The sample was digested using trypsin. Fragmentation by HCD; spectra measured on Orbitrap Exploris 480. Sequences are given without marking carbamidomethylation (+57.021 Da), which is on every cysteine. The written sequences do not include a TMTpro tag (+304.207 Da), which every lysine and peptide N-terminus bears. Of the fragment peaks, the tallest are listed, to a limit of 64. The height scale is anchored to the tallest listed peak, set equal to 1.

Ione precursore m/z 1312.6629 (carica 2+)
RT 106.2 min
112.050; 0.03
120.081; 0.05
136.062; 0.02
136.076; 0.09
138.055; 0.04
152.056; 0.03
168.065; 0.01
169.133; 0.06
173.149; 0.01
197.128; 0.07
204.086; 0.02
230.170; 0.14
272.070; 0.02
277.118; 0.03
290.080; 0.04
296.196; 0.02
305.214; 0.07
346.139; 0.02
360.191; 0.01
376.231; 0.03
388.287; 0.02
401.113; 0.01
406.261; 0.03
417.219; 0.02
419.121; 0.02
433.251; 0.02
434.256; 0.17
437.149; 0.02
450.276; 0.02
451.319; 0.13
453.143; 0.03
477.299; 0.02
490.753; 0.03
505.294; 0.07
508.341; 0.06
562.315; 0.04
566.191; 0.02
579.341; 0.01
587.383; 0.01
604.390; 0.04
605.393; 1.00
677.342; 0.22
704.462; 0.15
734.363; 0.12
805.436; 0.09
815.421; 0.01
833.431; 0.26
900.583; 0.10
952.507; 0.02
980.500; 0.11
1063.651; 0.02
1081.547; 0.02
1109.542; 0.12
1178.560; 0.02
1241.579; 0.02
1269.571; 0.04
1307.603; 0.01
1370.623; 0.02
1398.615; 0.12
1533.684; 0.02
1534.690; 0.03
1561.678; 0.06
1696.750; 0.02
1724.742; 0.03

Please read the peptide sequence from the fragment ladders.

For precursor m/z 1312.6629 and charge 2+: neutral mass 2623.311 Da.

y series, C-terminal end first, starting from the mass of water plus a proton (19.018):
y1 451.319: +432.301 = K(+304.21)
y2 508.341: +57.022 = G
y3 605.393: +97.052 = P
y4 704.462: +99.069 = V
y6 900.583: +196.121 = tentatively P + V, order unknown
y7 1063.651: +163.068 = Y
From the last y ion to the whole peptide (MH+): 1560.67 = a gap (residues unknown)

b series | from N-terminus | start H+ (1.007):
b1 434.256: +433.249 = E with the terminal +304.21
b2 505.294: +71.038 = A
b3 562.315: +57.021 = G
b4 677.342: +115.027 = D
b5 734.363: +57.021 = G
b6 833.431: +99.068 = V
b7 980.500: +147.069 = F
b8 1109.542: +129.042 = E
b9 1269.571: +160.029 = C(+57.02)
b10 1398.615: +129.044 = E
b11 1561.678: +163.063 = Y
b12 1724.742: +163.064 = Y

Reading, N- to C-terminus: EAGDGVFECEYY[196.121]VPGK (unresolved stretches are given as masses).

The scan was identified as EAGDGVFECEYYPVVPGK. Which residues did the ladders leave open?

- PV: calculated 196.121, observed 196.121
Whole peptide: calculated 2623.313 Da, measured 2623.311.

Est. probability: 0.99
Fragment matches: F immonium = 120.081; Y immonium = 136.076; int PV-CO = 169.133; int PV = 197.128; int EC-H2O = 272.070; int FE = 277.118; int EC = 290.080; int PVV = 296.196; whole tag = 305.214; int YPV = 360.191; int ECE-H2O = 401.113; a1 = 406.261; int ECE = 419.121; b1 = 434.256; int FEC = 437.149; y1 = 451.319; int CEY = 453.143; a2 = 477.299; b2 = 505.294; y2 = 508.341; b3 = 562.315; int FECE = 566.191; y3-H2O = 587.383; y3 = 605.393; b4 = 677.342; y4 = 704.462; b5 = 734.363; a6 = 805.436; b6-H2O = 815.421; b6 = 833.431; y6 = 900.583; a7 = 952.507; b7 = 980.500; y7 = 1063.651; a8 = 1081.547; b8 = 1109.542; a9 = 1241.579; b9 = 1269.571; a10 = 1370.623; b10 = 1398.615; a11 = 1533.684; a11 isotope = 1534.690; b11 = 1561.678; a12 = 1696.750; b12 = 1724.742